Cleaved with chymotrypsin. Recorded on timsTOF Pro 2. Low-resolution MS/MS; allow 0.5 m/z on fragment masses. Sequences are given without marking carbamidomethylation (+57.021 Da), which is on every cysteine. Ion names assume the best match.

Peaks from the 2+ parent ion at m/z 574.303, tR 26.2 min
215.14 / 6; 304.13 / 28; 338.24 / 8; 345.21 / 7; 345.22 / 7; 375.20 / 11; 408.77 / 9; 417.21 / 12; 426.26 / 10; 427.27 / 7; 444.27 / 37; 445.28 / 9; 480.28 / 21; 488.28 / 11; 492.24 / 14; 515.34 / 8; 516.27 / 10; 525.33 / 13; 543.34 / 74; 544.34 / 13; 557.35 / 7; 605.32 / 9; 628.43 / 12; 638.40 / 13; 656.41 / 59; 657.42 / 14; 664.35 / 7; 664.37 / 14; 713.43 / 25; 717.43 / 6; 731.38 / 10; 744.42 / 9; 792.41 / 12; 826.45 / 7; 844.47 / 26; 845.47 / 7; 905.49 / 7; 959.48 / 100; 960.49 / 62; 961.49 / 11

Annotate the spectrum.
304.13  y3
492.24  y5
605.32  y6
345.21  b3
444.27  b4
543.34  b5
656.41  b6
713.43  b7
844.47  b8
959.48  b9
480.28  b9(2+)
417.21  y4-18
426.26  b4-18
525.33  b5-18
638.40  b6-18
826.45  b8-18
628.43  a6
445.28  b4 iso1
544.34  b5 iso1
657.42  b6 iso1
845.47  b8 iso1
960.49  b9 iso1

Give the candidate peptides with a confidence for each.
TDKVVIGMDVA (confident)